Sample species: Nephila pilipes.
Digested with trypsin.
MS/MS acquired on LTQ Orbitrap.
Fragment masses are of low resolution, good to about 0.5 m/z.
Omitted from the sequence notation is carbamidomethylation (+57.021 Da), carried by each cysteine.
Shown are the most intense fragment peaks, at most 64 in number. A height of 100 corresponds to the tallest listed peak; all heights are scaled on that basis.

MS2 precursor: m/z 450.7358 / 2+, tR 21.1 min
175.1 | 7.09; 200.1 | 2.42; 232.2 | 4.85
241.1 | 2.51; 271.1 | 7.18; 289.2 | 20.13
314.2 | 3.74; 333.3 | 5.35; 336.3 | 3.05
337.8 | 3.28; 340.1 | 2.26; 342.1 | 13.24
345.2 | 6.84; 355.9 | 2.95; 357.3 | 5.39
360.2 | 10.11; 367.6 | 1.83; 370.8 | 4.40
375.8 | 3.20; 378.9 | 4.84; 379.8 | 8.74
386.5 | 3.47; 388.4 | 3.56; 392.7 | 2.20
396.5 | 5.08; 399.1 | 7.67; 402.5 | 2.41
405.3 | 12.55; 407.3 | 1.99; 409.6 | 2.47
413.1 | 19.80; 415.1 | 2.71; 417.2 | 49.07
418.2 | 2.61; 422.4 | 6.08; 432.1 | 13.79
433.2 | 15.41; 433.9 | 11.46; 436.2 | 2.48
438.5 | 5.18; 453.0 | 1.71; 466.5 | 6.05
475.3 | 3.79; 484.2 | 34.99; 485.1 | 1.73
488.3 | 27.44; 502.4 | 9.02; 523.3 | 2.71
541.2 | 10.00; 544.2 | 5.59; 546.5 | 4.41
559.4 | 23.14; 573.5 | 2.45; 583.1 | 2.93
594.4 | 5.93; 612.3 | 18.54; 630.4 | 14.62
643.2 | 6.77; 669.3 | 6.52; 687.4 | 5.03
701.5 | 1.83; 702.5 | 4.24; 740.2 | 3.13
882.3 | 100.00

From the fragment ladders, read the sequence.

The 2+ precursor at m/z 450.7358 corresponds to a neutral mass of 899.457 Da.

From a start of water plus a proton (19.018), the y ions read from the C-terminal end:
y1 175.1: +156.1 = R
y2 232.2: +57.1 = G
y3 289.2: +57.0 = G
y4 360.2: +71.0 = A
y5 417.2: +57.0 = G
y6 488.3: +71.1 = A
y7 559.4: +71.1 = A
y8 630.4: +71.0 = A
Step from the final y ion to the whole peptide (MH+): 270.1 = a gap consistent with N + R

b ladder as read from the N-terminus, with a proton (1.007) as the base:
b(n) 200.1: +199.1 = a gap consistent with A + K/Q
b(n) 342.1: +142.0 = possibly A + A
b(n) 413.1: +71.0 = A
b(n) 484.2: +71.1 = A
b(n) 541.2: +57.0 = G
b(n) 612.3: +71.1 = A
b(n) 669.3: +57.0 = G
Subtracting water and the last b ion from MH+: 213.2 = a gap consistent with G + R, or N + V

Joining the ladders at b 200.1 and y 630.4: 71.0 = A

From these steps alone: [gap 199.1]AAAAGAGGR.

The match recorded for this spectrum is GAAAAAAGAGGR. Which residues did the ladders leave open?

199.1 = GAA (calculated 199.096)
The peptide's calculated mass is 899.457 Da.

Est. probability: 99%
Peaks accounted for:
y1 175.1
b3 200.1
y2 232.2
y3 289.2
a5 314.2
b5 342.1
y4 360.2
b6 413.1
y5 417.2
y5 M+1 418.2
b7 484.2
b7 M+1 485.1
y6 488.3
b8-H2O 523.3
b8 541.2
y7 559.4
b9 612.3
y8 630.4
b10 669.3